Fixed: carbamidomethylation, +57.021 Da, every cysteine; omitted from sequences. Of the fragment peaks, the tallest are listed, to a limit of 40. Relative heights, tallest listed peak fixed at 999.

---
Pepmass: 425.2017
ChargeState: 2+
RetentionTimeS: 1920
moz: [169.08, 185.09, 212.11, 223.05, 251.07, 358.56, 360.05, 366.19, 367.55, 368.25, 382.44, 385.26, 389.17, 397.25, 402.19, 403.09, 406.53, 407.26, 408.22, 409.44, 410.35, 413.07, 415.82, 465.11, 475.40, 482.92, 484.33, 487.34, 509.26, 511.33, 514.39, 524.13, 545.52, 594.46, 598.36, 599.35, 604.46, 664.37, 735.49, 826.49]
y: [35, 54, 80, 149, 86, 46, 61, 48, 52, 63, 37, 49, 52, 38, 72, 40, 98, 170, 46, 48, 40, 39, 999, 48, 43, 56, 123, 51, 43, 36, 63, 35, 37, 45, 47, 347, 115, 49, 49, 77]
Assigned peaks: {"185.09": "y1 +R[Label:13C(6)15N(4)]", "385.26": "y3 +EA", "484.33": "y4 +V", "599.35": "y5 +D", "251.07": "b2 +SY", "366.19": "b3 +D", "368.25": "y3-NH3", "223.05": "a2", "415.82": "p-H2O^2"}
Plausible peptides:
* SYDVEAR[Label:13C(6)15N(4)] (0.98)
Cleavages seen: 4 of 6; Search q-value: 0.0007; Taxon: Staphylococcus aureus

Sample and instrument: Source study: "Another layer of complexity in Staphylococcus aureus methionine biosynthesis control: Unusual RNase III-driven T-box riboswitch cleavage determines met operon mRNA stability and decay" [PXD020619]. Sample source (organism): Staphylococcus aureus subsp. aureus str. Newman. Enzymatic digestion was performed using trypsin. The spectra were recorded with CID fragmentation. Fragment masses are of low resolution, good to about 0.5 m/z.